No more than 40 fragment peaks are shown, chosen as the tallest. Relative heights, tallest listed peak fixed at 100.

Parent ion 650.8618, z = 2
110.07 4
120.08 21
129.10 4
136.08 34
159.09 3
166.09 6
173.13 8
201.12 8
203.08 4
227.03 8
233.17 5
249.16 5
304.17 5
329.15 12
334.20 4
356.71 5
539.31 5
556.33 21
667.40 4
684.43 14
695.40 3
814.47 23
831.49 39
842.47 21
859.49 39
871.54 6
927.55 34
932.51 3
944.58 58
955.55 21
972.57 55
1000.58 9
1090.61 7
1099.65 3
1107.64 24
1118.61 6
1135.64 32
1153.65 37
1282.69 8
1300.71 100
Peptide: RRKDGVFLYF (99%)
Modified residues: none; Chemical formula: C62H93N17O14; Monoisotopic mass: 1299.7088 Da; Precursor mass error: +0.2 ppm; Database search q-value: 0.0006; Precursor neutral mass: 1299.709 Da
Annotation:
  1300.71 precursor
  944.58 a8
  972.57 b8
  859.49 b7
  831.49 a7
  136.08 immonium Y
  1135.64 b9
  1107.64 a9
  556.33 b4
  842.47 b7-NH3
  955.55 b8-NH3
  120.08 immonium F
  329.15 y2
  1118.61 b9-NH3
  166.09 y1
  539.31 b4-NH3
  304.17 internal GVF
  356.71 b6²⁺
  695.40 b6-NH3

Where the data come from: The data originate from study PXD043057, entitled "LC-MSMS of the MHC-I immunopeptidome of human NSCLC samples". Taxon: Homo sapiens. The experiment did not involve protease digestion of the sample. Which instrument? orbitrap.